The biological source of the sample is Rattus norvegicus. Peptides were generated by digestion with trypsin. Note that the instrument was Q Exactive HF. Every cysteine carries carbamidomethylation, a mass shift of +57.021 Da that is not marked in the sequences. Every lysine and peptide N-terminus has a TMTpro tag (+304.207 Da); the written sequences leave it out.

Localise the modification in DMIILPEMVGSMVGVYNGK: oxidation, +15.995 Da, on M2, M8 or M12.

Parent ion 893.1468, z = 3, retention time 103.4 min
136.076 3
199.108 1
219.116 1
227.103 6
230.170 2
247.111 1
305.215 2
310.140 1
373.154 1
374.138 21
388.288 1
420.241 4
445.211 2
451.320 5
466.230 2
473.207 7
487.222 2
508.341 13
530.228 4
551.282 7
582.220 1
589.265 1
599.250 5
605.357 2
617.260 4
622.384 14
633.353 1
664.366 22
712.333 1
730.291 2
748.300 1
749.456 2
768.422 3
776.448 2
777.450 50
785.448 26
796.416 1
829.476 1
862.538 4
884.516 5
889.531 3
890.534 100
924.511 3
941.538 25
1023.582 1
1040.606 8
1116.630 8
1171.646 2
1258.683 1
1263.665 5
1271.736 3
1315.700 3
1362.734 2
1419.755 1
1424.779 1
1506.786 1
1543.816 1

It is on M8, making the peptide DMIILPEM[Oxidation]VGSMVGVYNGK. Ion evidence (b8 at 1263.665, y10 at 1315.700 and b9 at 1362.734) fits M8, not M12. Modification at M8 explains b3 at 664.366, b4 at 777.450 and b5 at 890.534; modification at M2 does not.

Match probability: 99%
Peak labels: 451.320 is y1, 508.341 is y2, 622.384 is y3, 785.448 is y4, 884.516 is y5, 941.538 is y6, 1040.606 is y7, 1171.646 is y8, 1258.683 is y9, 1315.700 is y10, 420.241 is b1, 551.282 is b2, 664.366 is b3, 777.450 is b4, 890.534 is b5, 1116.630 is b7, 1263.665 is b8, 1362.734 is b9, 1419.755 is b10, 1506.786 is b11, 605.357 is y3-NH3, 768.422 is y4-NH3, 924.511 is y6-NH3, 1023.582 is y7-NH3, 749.456 is a4, 862.538 is a5, 199.108 is internal PE-CO, 219.116 is internal M[Oxidation]V-CO, 227.103 is internal PE, 247.111 is internal M[Oxidation]V, 374.138 is internal PEM[Oxidation], 473.207 is internal PEM[Oxidation]V, 487.222 is internal LPEM[Oxidation], 530.228 is internal PEM[Oxidation]VG, 617.260 is internal PEM[Oxidation]VGS, 136.076 is Y immonium, 305.215 is intact tag